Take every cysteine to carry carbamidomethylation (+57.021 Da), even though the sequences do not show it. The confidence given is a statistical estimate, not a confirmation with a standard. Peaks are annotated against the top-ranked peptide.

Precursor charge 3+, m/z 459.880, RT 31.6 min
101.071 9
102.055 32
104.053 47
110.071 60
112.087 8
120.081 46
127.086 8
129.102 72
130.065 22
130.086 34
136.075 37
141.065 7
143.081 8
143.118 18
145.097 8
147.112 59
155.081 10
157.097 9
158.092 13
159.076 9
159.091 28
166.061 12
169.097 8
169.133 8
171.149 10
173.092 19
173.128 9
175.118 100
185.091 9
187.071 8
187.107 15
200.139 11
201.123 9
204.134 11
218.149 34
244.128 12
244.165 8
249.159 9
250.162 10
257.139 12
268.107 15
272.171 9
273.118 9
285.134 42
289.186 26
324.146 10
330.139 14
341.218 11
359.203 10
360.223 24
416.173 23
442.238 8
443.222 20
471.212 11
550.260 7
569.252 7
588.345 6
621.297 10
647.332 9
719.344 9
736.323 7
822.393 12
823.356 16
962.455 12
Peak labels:
m/z 147.11: y1
m/z 218.15: y2
m/z 289.19: y3
m/z 145.10: y3²⁺
m/z 360.22: y4
m/z 647.33: y7
m/z 962.46: y9
m/z 550.26: y10²⁺
m/z 416.17: b3
m/z 129.10: y1-H2O
m/z 130.09: y1-NH3
m/z 200.14: y2-H2O
m/z 201.12: y2-NH3
m/z 244.13: internal TAA
m/z 471.21: internal FHW
m/z 102.06: imm(E)
m/z 104.05: imm(M)
m/z 110.07: imm(H)
m/z 120.08: imm(F)
m/z 159.09: imm(W)
Sequence: MFHWEGETAAAK (99%)
Modified residues: none | Explained intensity: 48% | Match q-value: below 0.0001 | From protein: FMN hydroxy acid dehydrogenase domain-containing protein (PTTT1_LOCUS47036, A0A8J9SF58) | Protein positions: 65-76

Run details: The sample is from Phaeodactylum tricornutum. Proteins were cut into peptides with trypsin. Tandem mass spectra were obtained on Q Exactive Plus.